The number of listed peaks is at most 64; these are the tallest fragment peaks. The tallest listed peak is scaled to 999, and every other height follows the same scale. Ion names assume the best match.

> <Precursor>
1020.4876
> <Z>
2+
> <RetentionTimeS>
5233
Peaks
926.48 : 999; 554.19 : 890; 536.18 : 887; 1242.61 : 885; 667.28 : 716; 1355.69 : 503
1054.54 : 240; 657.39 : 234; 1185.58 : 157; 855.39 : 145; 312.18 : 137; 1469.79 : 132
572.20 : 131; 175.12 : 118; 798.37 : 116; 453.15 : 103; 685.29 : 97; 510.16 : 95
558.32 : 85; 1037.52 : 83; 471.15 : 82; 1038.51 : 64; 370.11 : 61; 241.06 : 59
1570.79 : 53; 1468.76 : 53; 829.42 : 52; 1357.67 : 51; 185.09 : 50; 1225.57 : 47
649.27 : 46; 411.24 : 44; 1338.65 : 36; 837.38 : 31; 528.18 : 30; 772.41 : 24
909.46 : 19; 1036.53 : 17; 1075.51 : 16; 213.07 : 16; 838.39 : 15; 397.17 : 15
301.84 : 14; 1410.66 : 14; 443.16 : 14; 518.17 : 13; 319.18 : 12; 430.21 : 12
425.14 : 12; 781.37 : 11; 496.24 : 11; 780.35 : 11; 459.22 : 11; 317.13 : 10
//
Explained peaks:
y1 +R	175.12
y2 +H	312.18
y3 +V	411.24
y4 +F	558.32
y5 +V	657.39
y6 +D	772.41
y7 +G	829.42
y8 +P	926.48
y9 +Q	1054.54
y10 +M	1185.58
y11 +G	1242.61
y12 +L	1355.69
y13 +I	1468.76
b2 +C[Pyro-carbamidomethyl]P	241.06
b3 +E	370.11
b4 +T	471.15
b5 +T	572.20
b6 +I	685.29
b7 +L	798.37
b8 +G	855.39
y8-NH3	909.46
y9-H2O	1036.53
y9-NH3	1037.52
y11-NH3	1225.57
y12-NH3	1338.65
b4-H2O	453.15
b5-H2O	554.19
b6-H2O	667.28
b7-H2O	780.35
b8-H2O	837.38
a2	213.07
a4	443.16
int GMQ	317.13
int LGMQ	430.21
Call: C[Pyro-carbamidomethyl]PETTILGMQPGDVFVHR (75%)

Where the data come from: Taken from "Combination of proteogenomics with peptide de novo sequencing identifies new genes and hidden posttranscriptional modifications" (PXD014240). Species: Sordaria macrospora. Recorded for this sample: strain: R19027 (wild type); genotype: wild type; genome: PRJNA391581; material: mycelium; time: 7 days; medium: BMM liquid medium; method: trypsin digestion, pH 8. The sample was digested using trypsin.